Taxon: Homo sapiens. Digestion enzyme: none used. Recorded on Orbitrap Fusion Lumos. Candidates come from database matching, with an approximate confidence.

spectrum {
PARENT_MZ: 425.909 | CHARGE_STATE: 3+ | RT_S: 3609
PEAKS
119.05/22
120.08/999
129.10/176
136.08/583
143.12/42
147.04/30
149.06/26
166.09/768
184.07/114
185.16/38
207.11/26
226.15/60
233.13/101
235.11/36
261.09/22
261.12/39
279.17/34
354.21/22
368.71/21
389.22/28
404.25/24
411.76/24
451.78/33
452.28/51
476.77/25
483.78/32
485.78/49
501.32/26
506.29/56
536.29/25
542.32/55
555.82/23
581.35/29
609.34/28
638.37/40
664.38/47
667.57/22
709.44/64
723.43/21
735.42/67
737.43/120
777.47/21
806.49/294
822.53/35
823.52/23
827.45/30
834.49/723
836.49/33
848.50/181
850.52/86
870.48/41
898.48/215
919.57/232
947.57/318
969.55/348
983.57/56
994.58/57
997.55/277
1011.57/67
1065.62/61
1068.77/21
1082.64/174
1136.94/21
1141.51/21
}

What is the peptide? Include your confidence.
YPKFKYAVLF
Match probability: 99%

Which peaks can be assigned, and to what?
120.08 -> Imm-F | 166.09 -> y1 | 136.08 -> Imm-Y | 969.55 -> a8 | 997.55 -> b8 | 898.48 -> b7 | 233.13 -> a2 | 735.42 -> internal PKFKYA | 226.15 -> internal PK | 664.38 -> b5 | 870.48 -> y7-NH3 | 638.37 -> parent²⁺ | 261.12 -> b2 | 235.11 -> internal YA | 279.17 -> y2 | 827.45 -> b6 | 389.22 -> b3 | 207.11 -> internal YA-CO | 501.32 -> internal PKFK | 536.29 -> b4 | 555.82 -> b9²⁺

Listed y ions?
y1 and y2.